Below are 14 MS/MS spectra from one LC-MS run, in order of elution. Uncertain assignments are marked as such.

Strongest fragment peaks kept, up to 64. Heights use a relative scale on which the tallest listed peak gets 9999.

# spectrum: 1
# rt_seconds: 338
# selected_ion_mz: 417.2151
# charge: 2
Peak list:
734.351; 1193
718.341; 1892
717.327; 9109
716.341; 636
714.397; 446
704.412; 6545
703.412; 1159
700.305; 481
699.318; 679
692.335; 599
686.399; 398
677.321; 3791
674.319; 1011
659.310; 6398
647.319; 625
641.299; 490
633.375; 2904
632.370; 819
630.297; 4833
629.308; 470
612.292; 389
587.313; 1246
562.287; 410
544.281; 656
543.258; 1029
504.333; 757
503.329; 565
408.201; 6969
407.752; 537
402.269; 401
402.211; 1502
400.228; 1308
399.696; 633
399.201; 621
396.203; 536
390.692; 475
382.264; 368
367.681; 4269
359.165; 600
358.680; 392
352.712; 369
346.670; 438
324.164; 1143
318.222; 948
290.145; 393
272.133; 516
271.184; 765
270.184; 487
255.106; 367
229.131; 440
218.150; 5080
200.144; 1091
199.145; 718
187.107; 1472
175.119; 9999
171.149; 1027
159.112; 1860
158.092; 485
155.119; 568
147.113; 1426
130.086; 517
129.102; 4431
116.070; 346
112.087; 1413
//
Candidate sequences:
  VSSNRDR (80%)
Measured neutral mass: 832.416 Da
Peaks accounted for: immonium R-NH3 (112.087) | y1-NH3 (158.092) | a2 (159.112) | y1 (175.119) | b2 (187.107) | y2-H2O (272.133) | y2 (290.145) | y5++ (324.164) | y6-NH3++ (359.165) | y6++ (367.681) | y4-NH3 (543.258) | b5 (544.281) | y5-H2O (629.308) | y5-NH3 (630.297) | b6-H2O (641.299) | y5 (647.319) | b6 (659.310) | y6-H2O (716.341) | y6-NH3 (717.327) | y6 (734.351)

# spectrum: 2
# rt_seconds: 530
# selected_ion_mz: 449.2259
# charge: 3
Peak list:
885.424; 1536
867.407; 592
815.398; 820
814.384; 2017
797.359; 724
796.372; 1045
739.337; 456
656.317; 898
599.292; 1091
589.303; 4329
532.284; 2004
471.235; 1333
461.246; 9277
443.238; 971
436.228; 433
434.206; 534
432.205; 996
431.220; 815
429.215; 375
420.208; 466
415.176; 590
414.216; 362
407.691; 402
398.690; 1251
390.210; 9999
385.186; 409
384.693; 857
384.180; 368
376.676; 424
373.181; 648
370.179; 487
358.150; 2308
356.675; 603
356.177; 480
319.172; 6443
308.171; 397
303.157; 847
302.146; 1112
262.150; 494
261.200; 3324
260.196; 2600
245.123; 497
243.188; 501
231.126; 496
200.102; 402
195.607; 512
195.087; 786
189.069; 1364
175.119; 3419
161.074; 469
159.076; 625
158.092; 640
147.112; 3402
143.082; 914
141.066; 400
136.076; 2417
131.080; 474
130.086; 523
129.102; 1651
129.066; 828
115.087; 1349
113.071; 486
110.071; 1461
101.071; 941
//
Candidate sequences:
  YGHIQGTGAAAGSR (99%)
Precursor mass error: +1.8 ppm
Matched intensity: 75%
Protein's organism: Akkermansia muciniphila
Measured neutral mass: 1344.656 Da
Peaks accounted for: immonium Q (101.071) | immonium H (110.071) | int. AA-CO (115.087) | int. GA (129.066) | int. GT-CO (131.080) | immonium Y (136.076) | int. GT-H2O (141.066) | int. AA (143.082) | y1-NH3 (158.092) | int. GT (159.076) | y1 (175.119) | int. GH (195.087) | y4++ (195.607) | int. GAA (200.102) | y5++ (231.126) | y2-NH3 (245.123) | y2 (262.150) | y3-NH3 (302.146) | int. GHI (308.171) | y3 (319.172) | b3 (358.150) | b7-H2O++ (370.179) | y4-NH3 (373.181) | y4 (390.210) | b8-H2O++ (398.690) | b8++ (407.691) | y10-H2O++ (429.215) | b9-H2O++ (434.206) | int. GHIQ (436.228) | y5-H2O (443.238) | y5 (461.246) | b4 (471.235) | y6 (532.284) | y7 (589.303) | b5 (599.292) | b6 (656.317) | b8-H2O (796.372) | b8-NH3 (797.359) | b8 (814.384) | b9-H2O (867.407) | b9 (885.424)

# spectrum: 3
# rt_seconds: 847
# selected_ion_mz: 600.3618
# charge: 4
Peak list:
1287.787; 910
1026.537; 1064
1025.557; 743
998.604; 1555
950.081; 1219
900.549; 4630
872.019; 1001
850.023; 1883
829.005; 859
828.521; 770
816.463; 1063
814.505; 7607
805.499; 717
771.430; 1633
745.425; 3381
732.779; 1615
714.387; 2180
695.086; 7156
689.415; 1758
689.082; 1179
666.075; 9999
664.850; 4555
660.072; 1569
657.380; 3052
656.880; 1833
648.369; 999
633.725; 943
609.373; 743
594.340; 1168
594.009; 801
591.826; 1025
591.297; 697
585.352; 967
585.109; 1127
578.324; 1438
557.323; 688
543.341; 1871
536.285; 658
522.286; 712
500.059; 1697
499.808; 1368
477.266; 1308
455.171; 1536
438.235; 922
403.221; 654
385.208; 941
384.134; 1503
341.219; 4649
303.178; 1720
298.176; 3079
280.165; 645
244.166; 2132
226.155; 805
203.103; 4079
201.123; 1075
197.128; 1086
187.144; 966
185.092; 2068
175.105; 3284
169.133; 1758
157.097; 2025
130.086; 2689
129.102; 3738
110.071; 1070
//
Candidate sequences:
  TTISPVTAPGKKPDRPAVKLPPK (90%)
Precursor mass error: +3.1 ppm
Matched intensity: 56%
Protein's organism: Akkermansia muciniphila
Measured neutral mass: 2397.418 Da
Peaks accounted for: y1-H2O (129.102) | y1-NH3 (130.086) | int. PV-CO (169.133) | b2-H2O (185.092) | int. PV (197.128) | int. IS (201.123) | b2 (203.103) | y2-H2O (226.155) | y2 (244.166) | b3-H2O (298.176) | y3 (341.219) | b4-H2O (385.208) | b4 (403.221) | y15+++ (543.341) | y11++ (609.373) | y18+++ (633.725) | y19+++ (666.075) | y20+++ (695.086) | y21+++ (732.779) | b8 (771.430) | y15-H2O++ (805.499) | y15++ (814.505) | y16++ (850.023) | y17++ (900.549) | y18++ (950.081) | y19++ (998.604)

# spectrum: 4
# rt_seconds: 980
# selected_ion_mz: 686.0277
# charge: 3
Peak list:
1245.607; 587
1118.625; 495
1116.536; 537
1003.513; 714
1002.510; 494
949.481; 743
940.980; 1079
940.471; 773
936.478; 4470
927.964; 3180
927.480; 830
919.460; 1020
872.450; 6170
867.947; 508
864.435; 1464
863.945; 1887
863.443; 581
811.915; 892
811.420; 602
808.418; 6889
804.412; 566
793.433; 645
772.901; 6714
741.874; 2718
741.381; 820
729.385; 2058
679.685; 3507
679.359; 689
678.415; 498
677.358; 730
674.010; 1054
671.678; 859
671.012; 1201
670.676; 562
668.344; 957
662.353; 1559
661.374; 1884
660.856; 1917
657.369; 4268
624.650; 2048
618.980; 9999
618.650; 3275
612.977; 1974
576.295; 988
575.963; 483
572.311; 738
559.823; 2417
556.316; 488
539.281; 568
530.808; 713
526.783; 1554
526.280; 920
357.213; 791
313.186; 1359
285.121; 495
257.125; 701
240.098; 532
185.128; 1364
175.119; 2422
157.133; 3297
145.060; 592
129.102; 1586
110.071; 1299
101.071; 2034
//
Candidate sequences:
  AIQQASHSDIAIYNRGGVR (99%)
Precursor mass error: +0.1 ppm
Matched intensity: 49%
Protein's organism: Akkermansia muciniphila
Measured neutral mass: 2055.061 Da
Peaks accounted for: immonium Q (101.071) | immonium H (110.071) | a2 (157.133) | y1 (175.119) | b2 (185.128) | int. QQ (257.125) | b3 (313.186) | y10++ (559.823) | y17+++ (624.650) | y12++ (660.856) | y18+++ (662.353) | y13++ (729.385) | y14++ (772.901) | y7-NH3 (804.412) | y15++ (808.418) | b16++ (863.443) | y16-NH3++ (863.945) | y16++ (872.450) | y17-H2O++ (927.480) | y17-NH3++ (927.964) | y17++ (936.478)

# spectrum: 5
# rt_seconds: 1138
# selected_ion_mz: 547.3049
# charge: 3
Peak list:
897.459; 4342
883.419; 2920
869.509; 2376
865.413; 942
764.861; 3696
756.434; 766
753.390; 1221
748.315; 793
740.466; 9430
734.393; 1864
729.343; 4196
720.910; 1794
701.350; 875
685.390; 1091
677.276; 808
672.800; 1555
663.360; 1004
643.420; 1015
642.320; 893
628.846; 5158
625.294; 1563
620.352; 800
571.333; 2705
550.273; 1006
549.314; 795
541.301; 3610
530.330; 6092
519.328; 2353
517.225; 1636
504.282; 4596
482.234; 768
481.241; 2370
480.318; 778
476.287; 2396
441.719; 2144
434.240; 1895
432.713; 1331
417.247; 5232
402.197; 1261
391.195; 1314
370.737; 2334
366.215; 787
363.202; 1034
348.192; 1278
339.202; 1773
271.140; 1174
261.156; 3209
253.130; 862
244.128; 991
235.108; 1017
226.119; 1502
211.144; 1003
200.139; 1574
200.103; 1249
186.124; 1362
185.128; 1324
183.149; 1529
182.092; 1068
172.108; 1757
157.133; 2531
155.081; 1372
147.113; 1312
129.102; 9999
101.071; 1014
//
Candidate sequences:
  QAAIDSGKEPIIGVNK (99%)
Precursor mass error: -0.7 ppm
Matched intensity: 63%
Protein's organism: Akkermansia muciniphila
Measured neutral mass: 1638.893 Da
Peaks accounted for: a1 (101.071) | y1-H2O (129.102) | y1 (147.113) | int. AI-CO (157.133) | a2 (172.108) | b2-H2O (182.092) | int. PI-CO (183.149) | int. AI (185.128) | int. GK (186.124) | b2 (200.103) | int. PI (211.144) | y2-NH3 (244.128) | b3-H2O (253.130) | y2 (261.156) | b3 (271.140) | b4-H2O (366.215) | y7++ (370.737) | int. SGKE (402.197) | y4 (417.247) | b9-H2O++ (441.719) | int. PIIGV (480.318) | b5-H2O (481.241) | y5 (530.330) | parent-H2O+++ (541.301) | y11++ (571.333) | b7-H2O (625.294) | y12++ (628.846) | y6 (643.420) | y13++ (685.390) | y14++ (720.910) | y7 (740.466) | b8-H2O (753.390) | y8 (869.509) | b9-NH3 (883.419)

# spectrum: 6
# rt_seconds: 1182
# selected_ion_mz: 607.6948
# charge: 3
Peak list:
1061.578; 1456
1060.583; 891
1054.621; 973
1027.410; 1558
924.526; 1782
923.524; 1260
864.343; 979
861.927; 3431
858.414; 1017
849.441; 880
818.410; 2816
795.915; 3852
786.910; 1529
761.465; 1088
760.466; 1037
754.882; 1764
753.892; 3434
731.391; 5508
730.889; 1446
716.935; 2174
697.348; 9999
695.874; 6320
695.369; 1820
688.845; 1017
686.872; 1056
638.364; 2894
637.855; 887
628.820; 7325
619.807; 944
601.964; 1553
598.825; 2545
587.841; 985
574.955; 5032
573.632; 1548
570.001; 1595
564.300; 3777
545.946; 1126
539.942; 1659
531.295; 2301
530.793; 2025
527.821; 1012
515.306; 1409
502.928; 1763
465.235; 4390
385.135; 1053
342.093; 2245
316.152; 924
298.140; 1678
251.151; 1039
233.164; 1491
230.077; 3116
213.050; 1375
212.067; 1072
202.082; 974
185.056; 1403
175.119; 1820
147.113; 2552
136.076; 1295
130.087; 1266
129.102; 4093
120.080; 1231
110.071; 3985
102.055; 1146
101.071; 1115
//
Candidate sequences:
  LFQHLKPQLKEALQK (60%)
Measured neutral mass: 1820.063 Da
Peaks accounted for: immonium Q (101.071) | immonium E (102.055) | immonium H (110.071) | immonium F (120.080) | y1-H2O (129.102) | y1-NH3 (130.087) | y1 (147.113) | a2 (233.164) | y9++ (527.821) | y14+++ (570.001) | y12++ (716.935) | y9 (1054.621)

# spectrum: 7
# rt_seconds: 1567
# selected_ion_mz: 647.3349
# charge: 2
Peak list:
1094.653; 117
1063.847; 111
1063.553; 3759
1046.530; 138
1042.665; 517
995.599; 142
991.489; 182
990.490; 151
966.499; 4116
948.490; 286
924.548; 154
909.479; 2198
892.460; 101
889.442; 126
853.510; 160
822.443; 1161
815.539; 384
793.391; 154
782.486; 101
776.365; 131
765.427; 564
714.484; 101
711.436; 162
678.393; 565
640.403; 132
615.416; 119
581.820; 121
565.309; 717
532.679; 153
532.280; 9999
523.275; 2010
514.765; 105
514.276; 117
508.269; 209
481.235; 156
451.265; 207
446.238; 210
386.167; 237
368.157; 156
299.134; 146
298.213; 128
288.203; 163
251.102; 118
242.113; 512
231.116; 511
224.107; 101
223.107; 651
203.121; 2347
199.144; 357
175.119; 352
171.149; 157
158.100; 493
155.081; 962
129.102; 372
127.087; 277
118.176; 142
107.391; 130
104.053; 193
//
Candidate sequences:
  MVPGSGSINYLR (99%)
Precursor mass error: +0.4 ppm
Matched intensity: 83%
Protein's organism: Akkermansia muciniphila
Measured neutral mass: 1292.655 Da
Peaks accounted for: immonium M (104.053) | int. PG-CO (127.087) | int. PG (155.081) | y1 (175.119) | a2 (203.121) | b2 (231.116) | int. PGS (242.113) | y2 (288.203) | int. PGSG (299.134) | int. PGSGS (386.167) | y8-H2O++ (446.238) | y3 (451.265) | y10-H2O++ (523.275) | y10++ (532.280) | y4 (565.309) | y11++ (581.820) | y5 (678.393) | y6 (765.427) | y7 (822.443) | y8-NH3 (892.460) | y8 (909.479) | y9-H2O (948.490) | y9 (966.499) | y10-NH3 (1046.530) | y10 (1063.553)
Probable co-eluting peptide: VVVAAAAAPVSLPK, 2+, precursor 646.90. Ions: b2 (199.144) | b3 (298.213) | y6 (640.403) | y7 (711.436) | y9 (853.510) | y10 (924.548) | y12 (1094.653)

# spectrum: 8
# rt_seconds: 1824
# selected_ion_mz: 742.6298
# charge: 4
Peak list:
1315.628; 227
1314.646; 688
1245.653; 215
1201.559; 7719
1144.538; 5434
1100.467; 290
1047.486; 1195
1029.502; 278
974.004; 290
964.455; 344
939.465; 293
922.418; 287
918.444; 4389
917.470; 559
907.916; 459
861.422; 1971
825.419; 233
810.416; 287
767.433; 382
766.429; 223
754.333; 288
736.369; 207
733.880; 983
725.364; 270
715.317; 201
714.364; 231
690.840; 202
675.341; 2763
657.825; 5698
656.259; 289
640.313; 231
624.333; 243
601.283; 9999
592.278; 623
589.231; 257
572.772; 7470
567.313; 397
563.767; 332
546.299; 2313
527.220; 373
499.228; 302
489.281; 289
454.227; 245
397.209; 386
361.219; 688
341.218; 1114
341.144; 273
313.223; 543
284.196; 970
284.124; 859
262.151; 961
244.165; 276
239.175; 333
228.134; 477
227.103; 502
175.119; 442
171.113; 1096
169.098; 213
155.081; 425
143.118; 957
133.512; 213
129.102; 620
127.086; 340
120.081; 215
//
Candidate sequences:
  QAEPEQAPAVISDATTIGEGYKPAVAEPK (60%)
Measured neutral mass: 2966.490 Da
Peaks accounted for: y1-H2O (129.102) | y2 (244.165) | b7 (754.333) | y18++ (917.470) | b9 (922.418) | y19++ (974.004) | y12 (1245.653)

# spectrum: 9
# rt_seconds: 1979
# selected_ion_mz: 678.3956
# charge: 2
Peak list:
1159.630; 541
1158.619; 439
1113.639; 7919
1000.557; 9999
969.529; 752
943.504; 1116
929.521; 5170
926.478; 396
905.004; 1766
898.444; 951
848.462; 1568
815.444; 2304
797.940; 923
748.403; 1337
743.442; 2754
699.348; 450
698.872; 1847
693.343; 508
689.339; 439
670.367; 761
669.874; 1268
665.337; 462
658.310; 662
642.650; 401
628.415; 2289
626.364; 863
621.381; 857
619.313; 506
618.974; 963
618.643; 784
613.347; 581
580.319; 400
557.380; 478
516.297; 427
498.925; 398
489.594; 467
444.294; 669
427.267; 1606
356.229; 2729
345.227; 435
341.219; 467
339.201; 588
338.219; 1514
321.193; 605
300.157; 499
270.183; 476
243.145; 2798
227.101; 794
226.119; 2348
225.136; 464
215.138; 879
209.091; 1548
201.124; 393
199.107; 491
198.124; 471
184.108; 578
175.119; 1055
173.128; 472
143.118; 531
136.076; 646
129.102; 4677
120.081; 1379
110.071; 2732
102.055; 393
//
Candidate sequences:
  NKLAWDAIVLGR (99%)
Precursor mass error: +3.3 ppm
Matched intensity: 53%
Protein's organism: Akkermansia muciniphila
Measured neutral mass: 1354.777 Da
Peaks accounted for: y1 (175.119) | b2-H2O (225.136) | b2-NH3 (226.119) | b2 (243.145) | int. VLG (270.183) | int. DAI (300.157) | b3-H2O (338.219) | b3-NH3 (339.201) | y3 (345.227) | b3 (356.229) | b4 (427.267) | y4 (444.294) | y5 (557.380) | b5 (613.347) | y6 (628.415) | parent-NH3++ (669.874) | y7 (743.442) | y8 (929.521) | y9 (1000.557) | y10 (1113.639)

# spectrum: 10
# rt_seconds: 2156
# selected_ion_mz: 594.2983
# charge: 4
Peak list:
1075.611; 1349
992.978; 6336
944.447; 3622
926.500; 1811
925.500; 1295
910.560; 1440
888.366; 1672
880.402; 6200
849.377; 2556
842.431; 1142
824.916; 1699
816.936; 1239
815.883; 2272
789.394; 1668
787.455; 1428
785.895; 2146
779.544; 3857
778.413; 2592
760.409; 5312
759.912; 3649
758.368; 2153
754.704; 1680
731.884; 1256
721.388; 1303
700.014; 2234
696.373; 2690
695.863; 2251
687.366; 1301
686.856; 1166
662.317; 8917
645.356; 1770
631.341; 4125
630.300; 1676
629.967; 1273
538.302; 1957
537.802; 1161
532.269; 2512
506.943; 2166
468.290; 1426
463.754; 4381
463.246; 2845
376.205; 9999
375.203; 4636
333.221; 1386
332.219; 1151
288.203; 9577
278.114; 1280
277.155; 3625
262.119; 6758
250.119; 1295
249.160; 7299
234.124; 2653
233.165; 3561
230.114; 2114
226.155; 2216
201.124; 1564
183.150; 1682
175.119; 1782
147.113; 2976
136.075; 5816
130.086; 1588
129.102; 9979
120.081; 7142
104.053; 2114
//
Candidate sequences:
  IYLPKEDMDRFGYTLEDLR (99%)
Precursor mass error: -1.4 ppm
Matched intensity: 40%
Protein's organism: Akkermansia muciniphila
Measured neutral mass: 2373.164 Da
Peaks accounted for: immonium M (104.053) | immonium F (120.081) | immonium Y (136.075) | y1 (175.119) | a2 (249.160) | b2 (277.155) | y2 (288.203) | y4 (532.269) | y15+++ (629.967) | y15+++ 13C (630.300) | y5 (645.356) | y16+++ (662.317) | y17+++ (700.014) | y12++ (758.368) | y13++ (815.883) | b7-NH3 (842.431) | y14++ (880.402) | y15++ (944.447) | y16++ (992.978)

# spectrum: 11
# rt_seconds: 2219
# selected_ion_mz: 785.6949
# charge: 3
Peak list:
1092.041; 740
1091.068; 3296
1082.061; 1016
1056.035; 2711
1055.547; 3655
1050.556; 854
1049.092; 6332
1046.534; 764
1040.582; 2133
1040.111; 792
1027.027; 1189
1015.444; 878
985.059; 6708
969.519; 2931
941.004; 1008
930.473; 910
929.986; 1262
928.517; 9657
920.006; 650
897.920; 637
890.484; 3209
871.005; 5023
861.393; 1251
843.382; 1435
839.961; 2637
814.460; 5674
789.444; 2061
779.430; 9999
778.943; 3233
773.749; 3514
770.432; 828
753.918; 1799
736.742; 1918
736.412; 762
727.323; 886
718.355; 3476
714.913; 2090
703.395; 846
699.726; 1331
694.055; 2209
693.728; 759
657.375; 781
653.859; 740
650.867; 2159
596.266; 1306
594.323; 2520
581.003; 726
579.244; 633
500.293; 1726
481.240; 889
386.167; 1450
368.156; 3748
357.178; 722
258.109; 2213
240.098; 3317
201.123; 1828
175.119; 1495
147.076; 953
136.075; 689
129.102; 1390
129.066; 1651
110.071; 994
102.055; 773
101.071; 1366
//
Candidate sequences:
  MGDEKDLLGAYFCGHPLDSMR (90%)
Precursor mass error: +5.7 ppm
Matched intensity: 8%
Protein's organism: Akkermansia muciniphila
Measured neutral mass: 2354.063 Da
Peaks accounted for: immonium E (102.055) | immonium H (110.071) | immonium Y (136.075) | y1 (175.119) | b7-H2O++ (386.167) | y6 (718.355) | y13++ (727.323) | y16++ (897.920) | y9 (1015.444)

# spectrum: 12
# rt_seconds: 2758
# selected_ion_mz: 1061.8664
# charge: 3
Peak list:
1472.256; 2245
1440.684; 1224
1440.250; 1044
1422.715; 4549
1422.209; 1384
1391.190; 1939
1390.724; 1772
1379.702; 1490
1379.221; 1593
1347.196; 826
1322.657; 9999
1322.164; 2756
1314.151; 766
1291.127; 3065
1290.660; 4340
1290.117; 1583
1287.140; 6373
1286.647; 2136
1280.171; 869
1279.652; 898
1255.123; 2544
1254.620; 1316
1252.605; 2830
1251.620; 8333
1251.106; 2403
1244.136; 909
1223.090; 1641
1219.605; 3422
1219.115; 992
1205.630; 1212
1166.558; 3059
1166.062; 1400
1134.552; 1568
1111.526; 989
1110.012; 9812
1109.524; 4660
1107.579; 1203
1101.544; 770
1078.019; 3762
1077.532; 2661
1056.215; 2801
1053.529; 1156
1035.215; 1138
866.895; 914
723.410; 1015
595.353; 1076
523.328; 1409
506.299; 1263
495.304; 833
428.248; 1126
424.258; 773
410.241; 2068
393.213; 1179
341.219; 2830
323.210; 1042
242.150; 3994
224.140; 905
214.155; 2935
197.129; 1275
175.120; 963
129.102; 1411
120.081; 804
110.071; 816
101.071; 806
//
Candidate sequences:
  QLVSIAAGLIPFLEHDDANRALM(ox)GSNMQR (65%)
  QLVSIAAGLIPFLEHDDANRALMGSNM(ox)QR (20%)
Localization is not certain.
Protein's organism: Akkermansia muciniphila
Measured neutral mass: 3182.577 Da
Peaks accounted for, taking the likeliest candidate: a1 (101.071) | immonium H (110.071) | immonium F (120.081) | y1 (175.120) | a2 (214.155) | b2-H2O (224.140) | b2 (242.150) | b3-H2O (323.210) | b3 (341.219) | b4-H2O (410.241) | b4 (428.248) | b5-H2O (523.328) | b6-NH3 (595.353) | b8-NH3 (723.410) | parent-NH3+++ (1056.215) | b21-H2O++ (1107.579) | y19++ (1109.524) | y20++ (1166.062) | y20++ 13C (1166.558) | y22-CH4SO++ (1219.115) | y22++ (1251.106) | y23++ (1286.647) | y23++ 13C (1287.140) | y24++ (1322.164) | y26++ (1422.209) | y26++ 13C (1422.715)

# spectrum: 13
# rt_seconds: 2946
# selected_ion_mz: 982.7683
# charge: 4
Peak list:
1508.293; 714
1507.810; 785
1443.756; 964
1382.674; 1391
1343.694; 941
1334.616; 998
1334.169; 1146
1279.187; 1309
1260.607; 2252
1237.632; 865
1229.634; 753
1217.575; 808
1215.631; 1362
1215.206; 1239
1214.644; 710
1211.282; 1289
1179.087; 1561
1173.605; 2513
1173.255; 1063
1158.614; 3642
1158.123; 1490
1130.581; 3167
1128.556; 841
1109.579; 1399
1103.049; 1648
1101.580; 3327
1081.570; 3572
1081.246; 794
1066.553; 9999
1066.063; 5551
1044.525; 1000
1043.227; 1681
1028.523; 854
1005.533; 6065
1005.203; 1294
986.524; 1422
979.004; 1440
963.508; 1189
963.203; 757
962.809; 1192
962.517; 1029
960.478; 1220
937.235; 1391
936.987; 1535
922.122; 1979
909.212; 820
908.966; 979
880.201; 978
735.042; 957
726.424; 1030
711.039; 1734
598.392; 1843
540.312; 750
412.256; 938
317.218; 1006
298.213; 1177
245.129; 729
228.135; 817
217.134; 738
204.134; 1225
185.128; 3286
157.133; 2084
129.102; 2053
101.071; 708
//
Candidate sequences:
  ALLNQM(ox)DLGASLEQLLAPGKANSFRDSENVMPALLGK (90%)
Precursor mass error: +5.3 ppm
Matched intensity: 42%
Protein's organism: Akkermansia muciniphila
Measured neutral mass: 3927.044 Da
Peaks accounted for: immonium Q (101.071) | y1-H2O (129.102) | a2 (157.133) | b2 (185.128) | y2 (204.134) | b3 (298.213) | y3 (317.218) | b4 (412.256) | b5 (540.312) | y6 (598.392) | y20+++ (711.039) | y27+++ (962.517) | y29+++ (1005.203) | y20++ (1066.063) | b11-CH4SO (1066.553) | y31+++ (1081.246) | y21++ (1101.580) | y22++ (1158.123) | y11 (1158.614) | y23++ (1214.644)

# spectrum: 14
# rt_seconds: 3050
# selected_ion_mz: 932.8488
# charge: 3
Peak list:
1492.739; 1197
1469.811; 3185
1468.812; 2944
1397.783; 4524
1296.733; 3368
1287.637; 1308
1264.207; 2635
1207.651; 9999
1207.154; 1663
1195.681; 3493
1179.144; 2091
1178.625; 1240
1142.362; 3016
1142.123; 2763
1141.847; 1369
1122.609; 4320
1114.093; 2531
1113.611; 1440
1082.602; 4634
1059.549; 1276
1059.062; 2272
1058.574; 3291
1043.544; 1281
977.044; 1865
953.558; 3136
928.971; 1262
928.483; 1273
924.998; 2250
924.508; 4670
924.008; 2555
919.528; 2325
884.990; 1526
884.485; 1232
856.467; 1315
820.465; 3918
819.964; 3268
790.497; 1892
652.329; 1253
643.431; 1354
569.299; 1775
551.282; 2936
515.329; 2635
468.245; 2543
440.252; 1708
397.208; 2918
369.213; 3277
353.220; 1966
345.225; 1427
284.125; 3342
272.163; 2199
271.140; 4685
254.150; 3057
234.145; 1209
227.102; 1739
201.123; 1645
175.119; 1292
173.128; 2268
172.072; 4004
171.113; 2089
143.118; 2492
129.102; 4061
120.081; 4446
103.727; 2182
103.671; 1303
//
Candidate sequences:
  GNVIGIQYDGLDVLLKELGVNPKGER (60%)
Measured neutral mass: 2795.525 Da
Peaks accounted for: b2 (172.072) | y1 (175.119) | b3 (271.140) | y5-NH3 (569.299) | y8 (856.467) | y22++ (1207.154)

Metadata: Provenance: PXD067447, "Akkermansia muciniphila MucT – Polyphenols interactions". Sample source (organism): Akkermansia muciniphila ATCC BAA-835. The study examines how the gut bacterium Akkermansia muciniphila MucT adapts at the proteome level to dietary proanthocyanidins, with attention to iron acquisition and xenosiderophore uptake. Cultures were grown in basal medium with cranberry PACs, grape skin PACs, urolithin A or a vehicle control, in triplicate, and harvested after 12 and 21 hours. Conditions of this sample: strain: MucT (ATCC BAA-835); material: cells; medium: basal medium; treatment: vehicle control; time: 12 h. Digestion protease: trypsin. Spectra were recorded on Orbitrap Exploris 480 using HCD fragmentation.